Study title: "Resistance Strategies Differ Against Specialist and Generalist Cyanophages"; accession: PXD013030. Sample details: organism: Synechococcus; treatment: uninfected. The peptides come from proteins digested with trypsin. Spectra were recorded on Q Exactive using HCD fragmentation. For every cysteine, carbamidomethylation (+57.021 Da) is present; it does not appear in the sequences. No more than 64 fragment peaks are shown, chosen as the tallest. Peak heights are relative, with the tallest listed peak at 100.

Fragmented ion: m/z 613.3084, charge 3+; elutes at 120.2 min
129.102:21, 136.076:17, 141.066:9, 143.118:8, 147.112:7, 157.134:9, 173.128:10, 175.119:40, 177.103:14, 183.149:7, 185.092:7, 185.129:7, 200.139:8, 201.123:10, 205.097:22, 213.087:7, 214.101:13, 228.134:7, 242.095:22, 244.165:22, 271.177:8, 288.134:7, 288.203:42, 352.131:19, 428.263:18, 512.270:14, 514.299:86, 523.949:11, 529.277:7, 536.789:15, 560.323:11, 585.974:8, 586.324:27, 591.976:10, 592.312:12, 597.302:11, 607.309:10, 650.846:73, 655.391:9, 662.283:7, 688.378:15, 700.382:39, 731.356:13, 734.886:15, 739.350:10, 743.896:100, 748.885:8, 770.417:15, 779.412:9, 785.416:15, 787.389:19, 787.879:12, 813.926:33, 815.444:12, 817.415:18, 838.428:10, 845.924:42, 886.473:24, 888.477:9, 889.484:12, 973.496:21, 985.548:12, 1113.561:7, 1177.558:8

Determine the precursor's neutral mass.
Computed: 1836.903 Da. Method: (m/z − 1.00728) × 3.

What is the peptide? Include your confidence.
FGM(ox)SVEVSTVRDPELR
Conf.: 0.99

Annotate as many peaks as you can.
TV-CO internal 173.128
y1 175.119
a2 177.103
DP-CO internal 185.092
TV internal 201.123
b2 205.097
DP internal 213.087
y2-NH3 271.177
b3-CH4SO 288.134
y2 288.203
b3 352.131
y4 514.299
y9(2+) 536.789
y10(2+) 586.324
precursor-CH4SO(3+) 591.976
precursor-CH4SO(3+) iso1 592.312
precursor-H2O(3+) 607.309
y11(2+) 650.846
y12(2+) 700.382
y13-H2O(2+) 734.886
y13(2+) 743.896
y14-CH4SO(2+) 785.416
y15-CH4SO(2+) 813.926
y14(2+) 817.415
y15(2+) 845.924
y8 985.548

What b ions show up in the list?
b2 and b3.

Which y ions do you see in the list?
y1, y2, y4, y8, y9, y10, y11, y12, y13, y14 and y15.

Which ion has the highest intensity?
It is y13(2+) at m/z 743.896: the last 13 residues (SVEVSTVRDPELR), charge 2+.

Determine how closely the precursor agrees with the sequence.
The theoretical m/z is 613.3086, which gives an error of -0.3 ppm.